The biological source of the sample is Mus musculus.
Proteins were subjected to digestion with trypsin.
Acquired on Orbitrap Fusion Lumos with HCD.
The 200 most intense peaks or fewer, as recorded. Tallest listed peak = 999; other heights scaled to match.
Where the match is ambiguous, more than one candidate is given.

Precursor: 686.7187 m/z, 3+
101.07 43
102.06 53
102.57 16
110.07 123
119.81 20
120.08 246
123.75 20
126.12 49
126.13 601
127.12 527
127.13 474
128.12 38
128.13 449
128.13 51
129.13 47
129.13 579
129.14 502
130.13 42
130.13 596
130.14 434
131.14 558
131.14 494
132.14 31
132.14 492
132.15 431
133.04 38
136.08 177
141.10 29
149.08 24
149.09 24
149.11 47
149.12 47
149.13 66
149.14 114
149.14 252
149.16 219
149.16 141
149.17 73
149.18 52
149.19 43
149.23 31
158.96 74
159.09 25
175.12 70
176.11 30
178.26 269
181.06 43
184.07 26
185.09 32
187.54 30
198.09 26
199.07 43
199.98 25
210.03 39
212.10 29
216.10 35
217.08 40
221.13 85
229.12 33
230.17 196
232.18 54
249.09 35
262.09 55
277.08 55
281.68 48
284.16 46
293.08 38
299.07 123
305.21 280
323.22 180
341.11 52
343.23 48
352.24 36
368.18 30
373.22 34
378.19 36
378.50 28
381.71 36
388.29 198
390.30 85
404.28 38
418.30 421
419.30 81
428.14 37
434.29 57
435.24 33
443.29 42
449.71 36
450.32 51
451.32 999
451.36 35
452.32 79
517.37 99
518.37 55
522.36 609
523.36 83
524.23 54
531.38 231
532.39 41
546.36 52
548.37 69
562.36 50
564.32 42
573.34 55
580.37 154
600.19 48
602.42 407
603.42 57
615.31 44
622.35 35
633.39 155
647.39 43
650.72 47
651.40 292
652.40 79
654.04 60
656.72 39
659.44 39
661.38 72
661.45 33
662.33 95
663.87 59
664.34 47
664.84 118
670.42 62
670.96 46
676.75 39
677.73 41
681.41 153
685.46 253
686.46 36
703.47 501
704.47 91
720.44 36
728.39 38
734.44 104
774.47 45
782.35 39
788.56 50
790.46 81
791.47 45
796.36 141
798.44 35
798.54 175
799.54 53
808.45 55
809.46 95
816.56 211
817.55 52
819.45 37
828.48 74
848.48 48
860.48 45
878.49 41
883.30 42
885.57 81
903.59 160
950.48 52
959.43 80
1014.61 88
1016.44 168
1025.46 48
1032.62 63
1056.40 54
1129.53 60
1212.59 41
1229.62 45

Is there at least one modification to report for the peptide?
Affirmative: a TMTpro tag on the N-terminus, oxidation on M10 and a TMTpro tag on K13.

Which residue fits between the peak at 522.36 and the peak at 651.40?
The spacing comes out at 129.04. That corresponds to glutamate (E), residue mass 129.04.

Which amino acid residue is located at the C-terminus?
Lysine, written K.

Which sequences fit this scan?
[+304.2071]-ILATLSENNM[+15.9949]EAK[+304.2071] (near certain, 99%)

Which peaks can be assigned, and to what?
451.32 y1
522.36 y2
651.40 y3
798.44 y4
418.30 b1
531.38 b2
602.42 b3
703.47 b4
816.56 b5
903.59 b6
1032.62 b7
633.39 y3-H2O
734.44 y4-CH4SO
848.48 y5-CH4SO
798.54 b5-H2O
885.57 b6-H2O
1014.61 b7-H2O
390.30 a1
788.56 a5
102.06 imm(E)
305.21 cleaved tag
126.12 reporter ion
126.13 reporter ion
127.12 reporter ion
127.13 reporter ion
128.12 reporter ion
128.13 reporter ion
128.13 reporter ion
129.13 reporter ion
129.13 reporter ion
129.14 reporter ion
130.13 reporter ion
130.13 reporter ion
130.14 reporter ion
131.14 reporter ion
131.14 reporter ion
132.14 reporter ion
132.14 reporter ion
132.15 reporter ion
419.30 b1 iso1
452.32 y1 iso1
523.36 y2 iso1
532.39 b2 iso1
603.42 b3 iso1
652.40 y3 iso1
704.47 b4 iso1
799.54 b5-H2O iso1
817.55 b5 iso1